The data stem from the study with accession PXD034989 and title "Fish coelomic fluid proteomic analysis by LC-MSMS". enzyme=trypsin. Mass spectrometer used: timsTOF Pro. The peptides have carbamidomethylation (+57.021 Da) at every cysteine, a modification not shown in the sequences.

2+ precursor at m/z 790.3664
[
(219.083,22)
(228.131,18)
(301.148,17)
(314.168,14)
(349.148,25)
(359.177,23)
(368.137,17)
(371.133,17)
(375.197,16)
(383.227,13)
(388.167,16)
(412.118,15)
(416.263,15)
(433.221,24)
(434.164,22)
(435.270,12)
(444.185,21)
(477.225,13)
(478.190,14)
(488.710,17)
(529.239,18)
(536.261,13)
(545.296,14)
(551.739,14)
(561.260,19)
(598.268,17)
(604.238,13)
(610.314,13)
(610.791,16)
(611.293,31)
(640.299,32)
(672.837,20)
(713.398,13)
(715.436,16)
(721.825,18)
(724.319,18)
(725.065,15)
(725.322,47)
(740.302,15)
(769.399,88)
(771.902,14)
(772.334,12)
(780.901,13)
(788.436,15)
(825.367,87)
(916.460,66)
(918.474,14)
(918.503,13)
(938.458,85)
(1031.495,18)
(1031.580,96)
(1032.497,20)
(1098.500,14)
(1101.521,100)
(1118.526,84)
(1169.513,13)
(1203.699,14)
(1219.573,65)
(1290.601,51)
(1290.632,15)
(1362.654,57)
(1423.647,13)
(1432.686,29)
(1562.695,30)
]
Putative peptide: M(+15.99)AAATSDFGYNLFR
Confidence: 0.99
Calculated mass: 1578.7137 Da
Cleavages seen: 9 of 13
Residues whose order the peaks leave open: G9-N11, L12-R14
Peak identities: 435.270 y3; 769.399 y6; 916.460 y7; 1031.495 y8; 1118.526 y9; 1219.573 y10; 1290.601 y11; 1432.686 y13; 219.083 b2; 1032.497 y8 iso1